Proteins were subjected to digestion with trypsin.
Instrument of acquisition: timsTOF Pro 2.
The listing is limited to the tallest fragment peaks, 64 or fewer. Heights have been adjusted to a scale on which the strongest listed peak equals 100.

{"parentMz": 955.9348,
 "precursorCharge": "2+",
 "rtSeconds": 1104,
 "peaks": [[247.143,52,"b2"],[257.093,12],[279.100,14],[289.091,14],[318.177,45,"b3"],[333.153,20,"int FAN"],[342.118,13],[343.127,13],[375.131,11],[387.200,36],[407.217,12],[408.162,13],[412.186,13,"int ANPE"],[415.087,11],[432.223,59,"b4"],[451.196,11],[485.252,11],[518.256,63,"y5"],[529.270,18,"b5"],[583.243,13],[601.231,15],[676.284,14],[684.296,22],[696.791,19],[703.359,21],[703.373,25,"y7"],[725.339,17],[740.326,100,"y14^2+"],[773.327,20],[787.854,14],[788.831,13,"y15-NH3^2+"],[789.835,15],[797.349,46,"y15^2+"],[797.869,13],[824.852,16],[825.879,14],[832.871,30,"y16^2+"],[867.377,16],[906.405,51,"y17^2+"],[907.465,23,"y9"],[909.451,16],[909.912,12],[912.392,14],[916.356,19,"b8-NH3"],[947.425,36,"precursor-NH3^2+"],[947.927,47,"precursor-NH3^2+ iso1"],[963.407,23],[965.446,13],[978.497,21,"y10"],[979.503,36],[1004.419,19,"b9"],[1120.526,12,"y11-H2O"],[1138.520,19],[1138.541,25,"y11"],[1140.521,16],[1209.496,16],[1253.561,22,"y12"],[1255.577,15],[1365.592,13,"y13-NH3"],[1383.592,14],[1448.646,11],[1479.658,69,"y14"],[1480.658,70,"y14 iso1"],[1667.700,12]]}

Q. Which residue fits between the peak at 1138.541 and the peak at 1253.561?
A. The interval measures 115.020 and matches aspartate (D), residue mass 115.027.

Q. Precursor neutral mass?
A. That works out to 1909.855 Da: (m/z − 1.00728) × 2.

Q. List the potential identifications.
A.
  VFANPEDC[Carbamidomethyl]AGFGKGENAK (prob. 99%)